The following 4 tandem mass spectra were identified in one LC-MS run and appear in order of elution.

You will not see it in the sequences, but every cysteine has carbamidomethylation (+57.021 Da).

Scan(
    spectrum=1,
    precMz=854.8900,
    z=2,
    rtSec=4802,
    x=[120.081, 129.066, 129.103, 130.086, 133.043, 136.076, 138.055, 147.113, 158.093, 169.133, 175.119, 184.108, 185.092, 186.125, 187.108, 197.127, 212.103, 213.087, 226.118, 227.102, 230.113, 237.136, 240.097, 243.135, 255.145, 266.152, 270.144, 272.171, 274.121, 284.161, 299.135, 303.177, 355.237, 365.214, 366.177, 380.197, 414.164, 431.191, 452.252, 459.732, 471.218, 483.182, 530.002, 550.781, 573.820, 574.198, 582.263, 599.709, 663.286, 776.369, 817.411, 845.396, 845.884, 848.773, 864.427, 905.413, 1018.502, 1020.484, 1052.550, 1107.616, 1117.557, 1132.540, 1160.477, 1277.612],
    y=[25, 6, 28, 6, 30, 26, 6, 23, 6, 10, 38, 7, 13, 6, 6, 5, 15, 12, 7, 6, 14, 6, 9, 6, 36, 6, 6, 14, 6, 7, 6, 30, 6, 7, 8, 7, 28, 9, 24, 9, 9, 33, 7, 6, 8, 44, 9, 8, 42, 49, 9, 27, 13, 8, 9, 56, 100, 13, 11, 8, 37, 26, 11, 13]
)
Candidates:
- QTSNCVLEICAEQR picked at isotope +1 90%
Molecular formula: C67H114N22O26S2
Order taken from the database: Q1-T2, S3-N4, C10-E12
Fragment annotation: 133.04 (C(cam) immonium), 158.09 (y1-NH3), 175.12 (y1), 212.10 (b2-H2O), 213.09 (b2-NH3), 230.11 (b2), 243.14 (internal-LE), 274.12 (internal-IC), 299.14 (b3-H2O), 303.18 (y2), 414.16 (b4-NH3), 431.19 (b4), 550.78 (y9-NH3^2+), 574.20 (b5-NH3), 663.29 (y5), 776.37 (y6), 845.40 (precursor-H2O^2+), 845.88 (precursor-NH3^2+), 905.41 (y7), 1018.50 (y8), 1117.56 (y9), 1277.61 (y10)

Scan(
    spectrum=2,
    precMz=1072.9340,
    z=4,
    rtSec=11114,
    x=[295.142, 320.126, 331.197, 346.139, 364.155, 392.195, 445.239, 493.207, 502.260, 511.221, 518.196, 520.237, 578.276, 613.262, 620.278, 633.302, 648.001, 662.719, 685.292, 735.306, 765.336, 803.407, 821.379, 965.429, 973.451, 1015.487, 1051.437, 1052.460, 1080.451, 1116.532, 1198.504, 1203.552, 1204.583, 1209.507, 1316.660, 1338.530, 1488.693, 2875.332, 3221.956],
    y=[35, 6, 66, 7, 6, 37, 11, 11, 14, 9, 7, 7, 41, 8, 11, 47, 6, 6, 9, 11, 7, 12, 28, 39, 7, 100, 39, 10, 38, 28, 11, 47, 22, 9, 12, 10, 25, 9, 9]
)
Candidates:
- FFTSHN[+0.9840]GMQFSTWDNDNDKFEGNCAEQDGSGWWMNK 85%
- something unlisted 15%
Molecular formula: C186H250N50O63S3
Order taken from the database: T3-H5, G7-Q9, S11-Q27, G29-S30, G31-W32, M34-K36
Fragment annotation: 295.14 (b2), 392.20 (y3), 520.24 (internal-DKFE), 578.28 (y4), 620.28 (b5), 735.31 (b6), 821.38 (y6), 965.43 (y8), 1051.44 (b9), 1080.45 (y9), 1198.50 (b10)

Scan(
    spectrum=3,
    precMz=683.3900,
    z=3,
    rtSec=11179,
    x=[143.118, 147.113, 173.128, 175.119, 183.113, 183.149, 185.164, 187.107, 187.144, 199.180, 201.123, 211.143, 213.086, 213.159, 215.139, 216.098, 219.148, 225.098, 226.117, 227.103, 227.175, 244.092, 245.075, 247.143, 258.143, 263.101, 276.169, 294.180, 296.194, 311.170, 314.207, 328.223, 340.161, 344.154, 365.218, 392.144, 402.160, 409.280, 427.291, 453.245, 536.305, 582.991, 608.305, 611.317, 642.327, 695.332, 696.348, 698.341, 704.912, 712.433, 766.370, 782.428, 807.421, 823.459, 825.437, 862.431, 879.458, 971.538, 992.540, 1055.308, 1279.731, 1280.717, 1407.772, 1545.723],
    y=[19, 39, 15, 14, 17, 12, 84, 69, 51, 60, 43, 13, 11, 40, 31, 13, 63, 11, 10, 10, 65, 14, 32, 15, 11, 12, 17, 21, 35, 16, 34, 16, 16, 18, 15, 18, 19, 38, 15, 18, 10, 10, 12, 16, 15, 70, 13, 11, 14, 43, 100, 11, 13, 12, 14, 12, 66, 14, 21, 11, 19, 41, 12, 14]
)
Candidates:
- LVTLISQQATLLASNEAFK picked at isotope +1 90%
Molecular formula: C92H155N23O29
Order taken from the database: L1-V2, I5-T10, N15-E16
Fragment annotation: 147.11 (y1), 183.11 (y3^2+), 185.16 (a2), 213.16 (b2), 276.17 (y2-H2O), 294.18 (y2), 296.19 (b3-H2O), 314.21 (b3), 328.22 (internal-TLI), 344.15 (internal-SQQ), 365.22 (y3), 402.16 (internal-ASNE), 409.28 (b4-H2O), 427.29 (b4), 608.31 (y5), 695.33 (y6), 766.37 (y7), 862.43 (y8-NH3), 879.46 (y8), 992.54 (y9)

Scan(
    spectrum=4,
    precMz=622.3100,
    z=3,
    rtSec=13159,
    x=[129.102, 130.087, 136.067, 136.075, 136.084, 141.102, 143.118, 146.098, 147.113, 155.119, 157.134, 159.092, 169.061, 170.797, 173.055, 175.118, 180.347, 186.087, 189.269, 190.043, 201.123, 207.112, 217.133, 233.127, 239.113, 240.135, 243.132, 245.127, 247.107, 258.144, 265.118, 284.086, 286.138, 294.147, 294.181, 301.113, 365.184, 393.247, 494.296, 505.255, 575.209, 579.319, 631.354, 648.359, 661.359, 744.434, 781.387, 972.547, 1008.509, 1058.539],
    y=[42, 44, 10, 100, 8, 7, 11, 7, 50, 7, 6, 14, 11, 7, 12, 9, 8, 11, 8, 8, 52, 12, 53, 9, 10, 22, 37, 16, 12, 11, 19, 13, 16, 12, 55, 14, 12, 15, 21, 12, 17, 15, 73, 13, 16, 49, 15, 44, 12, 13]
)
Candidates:
- GDLEEYGQDLLHTVFK picked at isotope +1 90%
Molecular formula: C84H126N20O28
Order taken from the database: G1-D2, E4-Y6, G7-Q8, D9-L10
Fragment annotation: 129.10 (y1-H2O), 130.09 (y1-NH3), 136.08 (Y immonium), 147.11 (y1), 173.06 (b2), 186.09 (internal-GQ), 201.12 (internal-TV), 239.11 (internal-HT), 243.13 (internal-LE), 258.14 (a3), 286.14 (b3), 294.18 (y2), 301.11 (internal-GQD), 393.25 (y3), 494.30 (y4), 579.32 (y10^2+), 631.35 (y5), 744.43 (y6), 781.39 (y13-NH3^2+), 972.55 (y8)

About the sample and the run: Material from Homo sapiens was analysed. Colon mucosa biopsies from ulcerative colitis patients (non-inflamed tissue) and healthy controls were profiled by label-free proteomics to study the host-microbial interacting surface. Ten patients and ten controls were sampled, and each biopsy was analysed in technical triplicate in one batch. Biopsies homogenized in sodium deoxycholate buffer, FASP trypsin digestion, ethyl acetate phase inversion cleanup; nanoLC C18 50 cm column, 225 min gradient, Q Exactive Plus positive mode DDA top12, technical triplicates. Conditions of this sample: material: colon mucosa biopsy (sigmoid); clinical group: ulcerative colitis (non-inflamed tissue); method: nanoLC C18, Q Exactive Plus, positive DDA, label-free. Digestion protease: trypsin. Peptides were fragmented with HCD.